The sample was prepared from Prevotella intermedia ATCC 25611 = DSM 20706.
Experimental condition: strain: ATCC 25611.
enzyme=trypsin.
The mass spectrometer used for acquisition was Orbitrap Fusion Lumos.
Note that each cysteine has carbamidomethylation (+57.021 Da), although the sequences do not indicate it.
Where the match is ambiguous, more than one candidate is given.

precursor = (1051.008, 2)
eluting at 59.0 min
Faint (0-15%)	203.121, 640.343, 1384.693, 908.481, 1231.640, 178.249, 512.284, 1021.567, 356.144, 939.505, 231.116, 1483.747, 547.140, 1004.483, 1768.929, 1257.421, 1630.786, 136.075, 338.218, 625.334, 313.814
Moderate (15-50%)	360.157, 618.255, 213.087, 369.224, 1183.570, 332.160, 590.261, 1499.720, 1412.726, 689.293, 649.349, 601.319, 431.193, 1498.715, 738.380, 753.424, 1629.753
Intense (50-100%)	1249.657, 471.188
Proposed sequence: (pyro)-QFPDFAYPMLGLHPEEVK
Posterior probability: 0.90
Close rivals: -
Elemental formula: C100H141N21O27S
Theoretical neutral mass: 2100.0026 Da
Matched intensity: 67%
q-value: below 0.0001
Neutral mass: 2100.001 Da
Stretches of unproven order: Q1-D4, P8-M9, G11-L12, P14-K18
Marked peaks: 1249.657 = y11, 471.188 = b4, 360.157 = internal FPD, 618.255 = b5, 213.087 = internal PD, 332.160 = internal AYP, 590.261 = a5, 1412.726 = y12, 689.293 = b6, 649.349 = internal PMLGLH, 601.319 = y5, 431.193 = internal PDFA, 738.380 = y6, 908.481 = y8, 1231.640 = y11-18, 1021.567 = y9, 356.144 = internal PEE, 231.116 = a2, 1483.747 = y13, 136.075 = imm. Y, 625.334 = y11^2